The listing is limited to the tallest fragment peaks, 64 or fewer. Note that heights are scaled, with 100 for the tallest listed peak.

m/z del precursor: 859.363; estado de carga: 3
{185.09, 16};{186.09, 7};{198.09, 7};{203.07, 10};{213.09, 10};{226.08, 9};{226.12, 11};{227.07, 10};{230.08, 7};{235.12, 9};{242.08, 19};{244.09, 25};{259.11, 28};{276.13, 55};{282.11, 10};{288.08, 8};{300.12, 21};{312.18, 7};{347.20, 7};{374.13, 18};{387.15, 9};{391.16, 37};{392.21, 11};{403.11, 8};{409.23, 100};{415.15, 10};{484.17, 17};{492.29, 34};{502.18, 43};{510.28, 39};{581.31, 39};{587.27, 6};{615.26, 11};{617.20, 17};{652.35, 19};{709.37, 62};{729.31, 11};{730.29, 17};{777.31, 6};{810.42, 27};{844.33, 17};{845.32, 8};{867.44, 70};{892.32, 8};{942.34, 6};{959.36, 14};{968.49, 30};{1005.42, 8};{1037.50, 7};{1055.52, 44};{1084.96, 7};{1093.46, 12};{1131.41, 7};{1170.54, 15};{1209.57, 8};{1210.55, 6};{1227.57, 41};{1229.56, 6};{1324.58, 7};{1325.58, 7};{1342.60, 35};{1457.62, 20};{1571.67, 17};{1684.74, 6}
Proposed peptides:
  FQDPSDSDLNDDGDSTGTGAATPHR	near certain
Matched intensity: 81% | Protein: Inactive deaminase YJL070C (YJL070C, P40361) | Residues: 174-198 | Protein's organism: Saccharomyces cerevisiae | Measured neutral mass: 2575.067 Da
Interpreted peaks: y3+ = 409.23; y9+ = 867.44; y7+ = 709.37; b2+ = 276.13; y11+ = 1055.52; int. PSDSD = 502.18; y13+ = 1227.57; y5+ = 581.31; y4+ = 510.28; b3+ = 391.16; y14+ = 1342.60; y10+ = 968.49; b2-NH3+ = 259.11; y8+ = 810.42; int. QD = 244.09; int. DPS = 300.12; y15+ = 1457.62; y6+ = 652.35; b3-NH3+ = 374.13; y16+ = 1571.67; int. PS = 185.09; y12+ = 1170.54; y22++ = 1093.46; y3-NH3+ = 392.21; int. PSDSDL = 615.26; y15++ = 729.31; int. DPS-H2O = 282.11; int. SD = 203.07; int. DP = 213.09; int. PSDS = 387.15; int. PH = 235.12; b8+ = 892.32; y13-H2O+ = 1209.57; int. DDG = 288.08; int. DDGD = 403.11; b9+ = 1005.42; y14-NH3+ = 1325.58; int. ND = 230.08; y2+ = 312.18; y14-H2O+ = 1324.58; y22-NH3++ = 1084.96; y13-NH3+ = 1210.55; y17+ = 1684.74; b7+ = 777.31

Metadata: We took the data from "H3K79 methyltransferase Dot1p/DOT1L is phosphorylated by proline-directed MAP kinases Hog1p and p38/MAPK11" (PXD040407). Taxon: Saccharomyces cerevisiae. Peptides analysed by nano-LC-MS/MS with HCD on an Orbitrap (Q Exactive). The protease used was trypsin. What were the spectra measured on? Q Exactive HF.